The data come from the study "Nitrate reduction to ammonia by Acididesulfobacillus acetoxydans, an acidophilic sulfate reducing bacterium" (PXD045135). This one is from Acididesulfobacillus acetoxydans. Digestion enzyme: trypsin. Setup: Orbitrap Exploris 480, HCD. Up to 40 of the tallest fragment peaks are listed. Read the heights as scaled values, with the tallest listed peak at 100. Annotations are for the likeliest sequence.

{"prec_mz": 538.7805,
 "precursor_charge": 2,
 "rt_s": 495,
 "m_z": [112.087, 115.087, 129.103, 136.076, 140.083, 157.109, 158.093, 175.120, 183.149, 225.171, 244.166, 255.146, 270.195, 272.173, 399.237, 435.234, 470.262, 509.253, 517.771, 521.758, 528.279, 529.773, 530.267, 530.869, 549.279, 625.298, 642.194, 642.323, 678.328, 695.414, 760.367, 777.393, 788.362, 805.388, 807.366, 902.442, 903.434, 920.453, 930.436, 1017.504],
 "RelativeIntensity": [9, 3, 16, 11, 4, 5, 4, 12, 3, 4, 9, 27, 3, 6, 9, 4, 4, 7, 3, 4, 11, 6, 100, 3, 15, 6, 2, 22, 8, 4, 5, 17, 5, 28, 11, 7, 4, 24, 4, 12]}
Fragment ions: 112.087 imm(R-NH3); 136.076 imm(Y); 157.109 y1-H2O; 158.093 y1-NH3; 175.120 y1; 255.146 y2-NH3; 270.195 b2; 272.173 y2; 399.237 b3; 435.234 y3; 528.279 b4; 529.773 precursor-H2O 2+; 530.267 precursor-NH3 2+; 549.279 y4; 625.298 b5-NH3; 642.323 b5; 678.328 y5; 777.393 a6; 788.362 b6-NH3; 805.388 b6; 807.366 y6; 902.442 b7; 903.434 y7-NH3; 920.453 y7
First choice: RLEENYPR (confidence 0.99)
Modified residues: none
Share of listed intensity explained: 80%
Bond coverage: 7 of 7
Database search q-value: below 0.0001
Source protein: 2,3-bisphosphoglycerate-independent phosphoglycerate mutase (gpmI, A0A8S0X310)
Position in protein: 48-55
Protein's organism: Acididesulfobacillus acetoxydans
Observed mass: 1075.546 Da